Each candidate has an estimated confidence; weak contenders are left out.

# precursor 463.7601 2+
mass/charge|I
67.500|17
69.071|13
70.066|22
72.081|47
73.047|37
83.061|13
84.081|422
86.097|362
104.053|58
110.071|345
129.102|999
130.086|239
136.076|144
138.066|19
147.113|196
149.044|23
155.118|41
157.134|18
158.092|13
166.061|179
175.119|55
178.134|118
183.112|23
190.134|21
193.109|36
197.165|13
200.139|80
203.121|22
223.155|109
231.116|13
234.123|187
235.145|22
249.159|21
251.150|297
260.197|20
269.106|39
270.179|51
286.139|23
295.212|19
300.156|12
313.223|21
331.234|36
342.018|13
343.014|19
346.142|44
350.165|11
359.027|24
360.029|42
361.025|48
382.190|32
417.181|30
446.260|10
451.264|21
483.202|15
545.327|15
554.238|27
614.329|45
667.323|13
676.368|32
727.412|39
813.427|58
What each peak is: V immonium (72.081), K-NH3 immonium (84.081), L/I immonium (86.097), M immonium (104.053), H immonium (110.071), y1-H2O (129.102), y1-NH3 (130.086), y1 (147.113), a2 (223.155), b2 (251.150), y2 (260.197), VDA internal (286.139), DAI internal (300.156), y3 (331.234), MVD internal (346.142), b3 (382.190), MVDA internal (417.181), y4 (446.260), HMVD internal (483.202), y5 (545.327), b6 (667.323), y6 (676.368), y7 (813.427)
Proposed peptide: LHMVDAIK
Confidence: 0.99
Monoisotopic mass: 925.5055 Da | Error: +0.1 ppm | Explained intensity: 68% | Organism: Priestia megaterium | Neutral mass: 925.506 Da | Residues the ladder does not order: none
Another precursor seems to contribute: AKLYYLR (2+), giving y1 (175.119), b2 (200.139), b3 (313.223), y3 (451.264), y4 (614.329), y5 (727.412)

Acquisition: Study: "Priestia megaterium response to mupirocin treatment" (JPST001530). Origin (species): Priestia megaterium NBRC 15308 = ATCC 14581. Recorded for this sample: strain: NBRC 15308 (ATCC 14581). The proteins were cleaved with trypsin. The instrument in this experiment was Q Exactive.